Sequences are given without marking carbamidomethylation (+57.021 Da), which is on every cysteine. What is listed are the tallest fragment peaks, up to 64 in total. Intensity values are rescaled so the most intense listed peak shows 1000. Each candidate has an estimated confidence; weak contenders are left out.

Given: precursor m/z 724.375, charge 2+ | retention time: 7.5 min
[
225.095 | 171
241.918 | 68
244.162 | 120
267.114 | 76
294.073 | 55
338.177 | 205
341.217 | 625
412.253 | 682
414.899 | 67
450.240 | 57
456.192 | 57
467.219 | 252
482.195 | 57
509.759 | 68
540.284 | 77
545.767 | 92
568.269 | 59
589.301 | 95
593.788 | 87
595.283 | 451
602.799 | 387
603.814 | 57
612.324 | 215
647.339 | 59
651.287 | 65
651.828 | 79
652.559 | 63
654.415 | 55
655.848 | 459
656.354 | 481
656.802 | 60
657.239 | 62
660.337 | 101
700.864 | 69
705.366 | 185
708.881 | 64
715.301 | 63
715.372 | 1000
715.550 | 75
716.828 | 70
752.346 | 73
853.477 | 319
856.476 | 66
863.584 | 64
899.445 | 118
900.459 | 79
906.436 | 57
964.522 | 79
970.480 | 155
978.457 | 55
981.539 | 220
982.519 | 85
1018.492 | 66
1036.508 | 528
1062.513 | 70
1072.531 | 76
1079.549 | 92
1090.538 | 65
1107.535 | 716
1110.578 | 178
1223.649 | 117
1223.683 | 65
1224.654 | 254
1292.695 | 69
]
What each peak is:
ion	m/z
y2	244.162
y3	341.217
y4	412.253
y8	853.477
y9	981.539
y10	1110.578
y11	1223.649
y11++	612.324
y12++	655.848
b2	225.095
b3	338.177
b4	467.219
b5	595.283
b9	1036.508
b10	1107.535
b11++	602.799
y9-NH3	964.522
y11-NH3++	603.814
y12-H2O	1292.695
y12-NH3++	647.339
b6-H2O	705.366
b9-H2O	1018.492
b9-H2O++	509.759
b10-NH3++	545.767
b11-H2O++	593.788
a10	1079.549
parent-H2O++	715.372
y12++ isotope	656.354
Potential peptides:
* HSLEQKPTDAPPK (high)
PTMs: none
Molecular formula: C63H102N18O21
Theoretical neutral mass: 1446.7467 Da
Matched intensity: 74%
Bond coverage: 8 of 12
Neutral mass: 1446.735 Da

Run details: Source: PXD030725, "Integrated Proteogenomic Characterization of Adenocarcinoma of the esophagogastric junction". Source organism: Homo sapiens. Conditions of this sample: material: esophagogastric junction tissue. enzyme=trypsin. Recorded on autoflex.